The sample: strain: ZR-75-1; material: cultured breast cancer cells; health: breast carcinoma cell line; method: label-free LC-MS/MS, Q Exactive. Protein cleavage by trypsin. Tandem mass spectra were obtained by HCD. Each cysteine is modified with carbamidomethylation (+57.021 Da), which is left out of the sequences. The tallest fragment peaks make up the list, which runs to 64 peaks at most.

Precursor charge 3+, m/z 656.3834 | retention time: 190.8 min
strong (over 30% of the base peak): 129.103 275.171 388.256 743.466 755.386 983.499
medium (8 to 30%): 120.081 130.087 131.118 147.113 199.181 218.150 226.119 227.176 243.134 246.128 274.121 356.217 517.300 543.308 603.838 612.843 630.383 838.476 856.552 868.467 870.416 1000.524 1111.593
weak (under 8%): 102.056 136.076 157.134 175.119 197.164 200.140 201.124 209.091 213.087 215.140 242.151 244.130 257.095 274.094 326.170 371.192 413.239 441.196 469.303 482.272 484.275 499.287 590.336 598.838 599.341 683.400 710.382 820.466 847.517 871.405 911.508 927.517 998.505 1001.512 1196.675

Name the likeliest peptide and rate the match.
LCLRPDIDKILLEIGAK
ID confidence: 0.99
Also possible: none

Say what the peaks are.
* 147.11 = y1
* 218.15 = y2
* 275.17 = y3
* 388.26 = y4
* 517.30 = y5
* 630.38 = y6
* 743.47 = y7
* 856.55 = y8
* 847.52 = y15²⁺
* 274.12 = b2
* 543.31 = b4
* 755.39 = b6
* 868.47 = b7
* 983.50 = b8
* 1111.59 = b9
* 612.84 = b10²⁺
* 129.10 = y1-H2O
* 130.09 = y1-NH3
* 200.14 = y2-H2O
* 201.12 = y2-NH3
* 499.29 = y5-H2O
* 603.84 = b10-H2O²⁺
* 838.48 = b14-NH3²⁺
* 246.13 = a2
* 199.18 = IL-CO internal
* 213.09 = PD internal
* 215.14 = LE-CO internal
* 227.18 = IL internal
* 242.15 = IGA internal
* 243.13 = LE internal
* 244.13 = DK internal
* 326.17 = PDI internal
* 356.22 = LLE internal
* 371.19 = EIGA internal
* 413.24 = LEIG internal
* 441.20 = PDID internal
* 469.30 = ILLE internal
* 482.27 = LRPD internal
* 102.06 = imm(E)

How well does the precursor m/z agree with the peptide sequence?
The deviation from the calculated m/z of 656.3834 is -0.1 ppm.

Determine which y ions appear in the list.
y1, y2, y3, y4, y5, y6, y7, y8 and y15.